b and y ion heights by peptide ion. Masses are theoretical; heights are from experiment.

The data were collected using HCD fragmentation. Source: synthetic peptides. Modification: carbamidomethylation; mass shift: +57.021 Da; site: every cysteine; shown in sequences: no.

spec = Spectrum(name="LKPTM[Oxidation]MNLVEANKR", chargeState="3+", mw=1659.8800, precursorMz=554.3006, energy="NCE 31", data=[
    (1322.656,10,"y11"),
    (1221.608,20,"y10"),
    (1074.572,70,"y9"),
    (945.490,40,"b8"),
    (943.532,70,"y8"),
    (832.406,50,"b7"),
    (829.489,80,"y7"),
    (716.405,240,"y6"),
    (710.358,1000,"y12^2"),
    (661.831,110,"y11^2"),
    (617.337,430,"y5"),
    (611.308,90,"y10^2"),
    (537.790,20,"y9^2"),
    (488.294,160,"y4"),
    (473.248,60,"b8^2"),
    (417.257,30,"y3"),
    (416.706,20,"b7^2"),
    (358.706,40,"y6^2"),
    (309.172,30,"y5^2"),
    (303.214,20,"y2"),
    (244.651,10,"y4^2"),
    (242.186,180,"b2"),
    (175.119,150,"y1")
])

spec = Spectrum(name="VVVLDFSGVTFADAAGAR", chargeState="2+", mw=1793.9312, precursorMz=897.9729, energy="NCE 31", data=[
    (1596.802,160,"y16"),
    (1497.733,410,"y15"),
    (1384.649,770,"y14"),
    (1269.622,630,"y13"),
    (1122.554,880,"y12"),
    (1035.522,780,"y11"),
    (978.500,210,"y10"),
    (879.432,900,"y9"),
    (817.445,50,"b8"),
    (778.384,260,"y8"),
    (673.392,40,"b6"),
    (631.316,190,"y7"),
    (560.279,130,"y6"),
    (526.324,130,"b5"),
    (445.252,510,"y5"),
    (411.297,50,"b4"),
    (374.215,80,"y4"),
    (303.178,80,"y3"),
    (298.213,570,"b3"),
    (246.156,30,"y2"),
    (199.144,1000,"b2"),
    (175.119,110,"y1")
])

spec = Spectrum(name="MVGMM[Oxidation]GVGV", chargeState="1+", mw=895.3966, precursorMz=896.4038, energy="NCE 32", data=[
    (779.325,70,"b8"),
    (722.303,190,"b7"),
    (623.235,490,"b6"),
    (609.273,50,"y6"),
    (566.214,210,"b5"),
    (478.233,220,"y5"),
    (419.178,310,"b4"),
    (288.138,1000,"b3"),
    (274.176,70,"y3"),
    (231.116,170,"b2"),
    (175.108,90,"y2")
])

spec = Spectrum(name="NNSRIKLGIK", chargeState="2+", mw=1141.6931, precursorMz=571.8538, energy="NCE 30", data=[
    (996.595,800,"b9"),
    (914.615,50,"y8"),
    (883.511,410,"b8"),
    (826.489,270,"b7"),
    (713.405,330,"b6"),
    (585.310,170,"b5"),
    (558.397,50,"y5"),
    (514.832,130,"y9^2"),
    (498.801,420,"b9^2"),
    (472.226,60,"b4"),
    (457.811,80,"y8^2"),
    (442.259,150,"b8^2"),
    (430.302,270,"y4"),
    (413.748,90,"b7^2"),
    (357.206,30,"b6^2"),
    (317.218,400,"y3"),
    (260.197,260,"y2"),
    (229.093,130,"b2"),
    (147.113,1000,"y1")
])

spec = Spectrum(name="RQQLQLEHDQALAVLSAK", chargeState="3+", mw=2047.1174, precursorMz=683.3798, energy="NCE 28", data=[
    (1015.578,286,"y10"),
    (900.551,143,"y9"),
    (896.495,571,"b7"),
    (872.479,143,"b15^2"),
    (815.937,714,"b14^2"),
    (772.493,143,"y8"),
    (766.402,1000,"b13^2"),
    (730.884,428,"b12^2"),
    (701.456,143,"y7"),
    (674.342,714,"b11^2"),
    (654.368,143,"b5"),
    (638.823,428,"b10^2"),
    (576.822,428,"y11^2"),
    (574.794,571,"b9^2"),
    (517.281,286,"b8^2"),
    (305.182,286,"y3"),
    (218.150,143,"y2"),
    (147.113,286,"y1")
])

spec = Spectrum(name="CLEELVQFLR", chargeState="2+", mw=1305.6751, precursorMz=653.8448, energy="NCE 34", data=[
    (1146.652,80,"y9"),
    (1033.568,1000,"y8"),
    (904.525,470,"y7"),
    (775.482,370,"y6"),
    (662.398,380,"y5"),
    (645.291,20,"b5"),
    (563.330,270,"y4"),
    (532.207,100,"b4"),
    (435.271,110,"y3"),
    (403.165,220,"b3"),
    (288.203,50,"y2"),
    (274.122,300,"b2"),
    (175.119,120,"y1")
])

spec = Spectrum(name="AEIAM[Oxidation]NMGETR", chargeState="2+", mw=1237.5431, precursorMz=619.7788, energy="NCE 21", data=[
    (1064.439,35,"b10"),
    (1038.471,211,"y9"),
    (963.391,70,"b9"),
    (925.387,790,"y8"),
    (854.349,474,"y7"),
    (777.327,88,"b7"),
    (707.314,158,"y6"),
    (646.286,18,"b6"),
    (593.271,70,"y5"),
    (584.260,53,"y10^2"),
    (532.244,53,"b5"),
    (519.739,1000,"y9^2"),
    (463.197,140,"y8^2"),
    (462.231,246,"y4"),
    (427.678,53,"y7^2"),
    (405.209,35,"y3"),
    (385.208,263,"b4"),
    (314.171,368,"b3"),
    (276.167,140,"y2"),
    (201.087,386,"b2"),
    (175.119,53,"y1")
])

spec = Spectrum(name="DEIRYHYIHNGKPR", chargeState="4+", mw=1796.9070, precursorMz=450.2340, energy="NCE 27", data=[
    (1090.532,53,"b8"),
    (814.384,105,"b6"),
    (708.390,105,"y6"),
    (677.325,105,"b5"),
    (614.299,158,"b9^2"),
    (571.331,211,"y5"),
    (561.634,105,"y13^3"),
    (518.620,1000,"y12^3"),
    (514.262,105,"b4"),
    (509.588,158,"b12^3"),
    (492.772,526,"y8^2"),
    (489.227,105,"b7^2"),
    (480.925,211,"y11^3"),
    (457.288,263,"y4"),
    (447.883,158,"b10^3"),
    (411.241,211,"y7^2"),
    (409.868,105,"b9^3"),
    (407.696,263,"b6^2"),
    (354.699,316,"y6^2"),
    (286.169,158,"y5^2"),
    (272.172,526,"y2"),
    (245.077,158,"b2"),
    (229.148,53,"y4^2"),
    (175.119,105,"y1")
])

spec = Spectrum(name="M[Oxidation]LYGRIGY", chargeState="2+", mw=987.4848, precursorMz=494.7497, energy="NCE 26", data=[
    (841.457,110,"y7"),
    (807.418,50,"b7"),
    (728.373,1000,"y6"),
    (565.309,370,"y5"),
    (508.288,30,"y4"),
    (424.190,100,"b3"),
    (364.690,60,"y6^2"),
    (261.127,240,"b2"),
    (239.103,50,"y2"),
    (182.081,90,"y1")
])

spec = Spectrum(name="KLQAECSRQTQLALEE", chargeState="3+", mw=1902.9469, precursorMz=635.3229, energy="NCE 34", data=[
    (1101.547,11,"b9"),
    (878.954,22,"b15^2"),
    (814.433,141,"b14^2"),
    (757.891,957,"b13^2"),
    (730.355,54,"b6"),
    (722.372,783,"b12^2"),
    (702.367,22,"y6"),
    (665.830,1000,"b11^2"),
    (601.801,207,"b10^2"),
    (587.807,54,"y10^2"),
    (570.325,54,"b5"),
    (551.277,43,"b9^2"),
    (461.224,22,"y4"),
    (441.282,43,"b4"),
    (390.187,43,"y3"),
    (370.245,76,"b3"),
    (277.103,185,"y2"),
    (242.186,87,"b2"),
    (148.060,815,"y1")
])

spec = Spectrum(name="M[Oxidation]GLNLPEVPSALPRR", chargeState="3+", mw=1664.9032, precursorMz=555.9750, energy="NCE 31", data=[
    (1121.643,20,"y10"),
    (796.479,90,"y7"),
    (759.941,80,"y14^2"),
    (731.430,110,"y13^2"),
    (699.426,10,"y6"),
    (674.888,460,"y12^2"),
    (617.867,200,"y11^2"),
    (561.325,1000,"y10^2"),
    (545.275,80,"b5"),
    (512.799,40,"y9^2"),
    (448.277,170,"y8^2"),
    (432.191,70,"b4"),
    (428.273,20,"y3"),
    (398.743,120,"y7^2"),
    (318.148,160,"b3"),
    (205.064,130,"b2"),
    (175.119,50,"y1")
])

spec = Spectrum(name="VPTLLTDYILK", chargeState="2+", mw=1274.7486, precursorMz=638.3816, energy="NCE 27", data=[
    (1176.688,60,"y10"),
    (1079.635,270,"y9"),
    (1016.566,20,"b9"),
    (978.587,170,"y8"),
    (903.482,20,"b8"),
    (865.503,290,"y7"),
    (752.419,220,"y6"),
    (740.419,20,"b7"),
    (651.371,40,"y5"),
    (588.847,1000,"y10^2"),
    (540.321,10,"y9^2"),
    (536.344,60,"y4"),
    (524.344,40,"b5"),
    (411.260,60,"b4"),
    (373.281,10,"y3"),
    (298.176,70,"b3"),
    (260.197,60,"y2"),
    (197.128,140,"b2"),
    (147.113,70,"y1")
])

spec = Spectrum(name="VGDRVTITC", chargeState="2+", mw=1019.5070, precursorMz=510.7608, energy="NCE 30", data=[
    (921.446,110,"y8"),
    (864.424,40,"y7"),
    (842.473,440,"b8"),
    (741.425,630,"b7"),
    (628.341,200,"b6"),
    (527.294,50,"b5"),
    (428.225,40,"b4"),
    (421.740,70,"b8^2"),
    (393.180,30,"y3"),
    (314.674,10,"b6^2"),
    (280.096,860,"y2"),
    (179.048,1000,"y1"),
    (157.097,20,"b2")
])

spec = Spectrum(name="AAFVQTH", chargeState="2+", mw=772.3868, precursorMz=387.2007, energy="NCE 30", data=[
    (702.357,150,"y6"),
    (631.320,840,"y5"),
    (484.251,1000,"y4"),
    (385.183,640,"y3"),
    (316.164,410,"y5^2"),
    (290.150,230,"b3"),
    (257.124,940,"y2"),
    (156.077,830,"y1"),
    (143.081,600,"b2")
])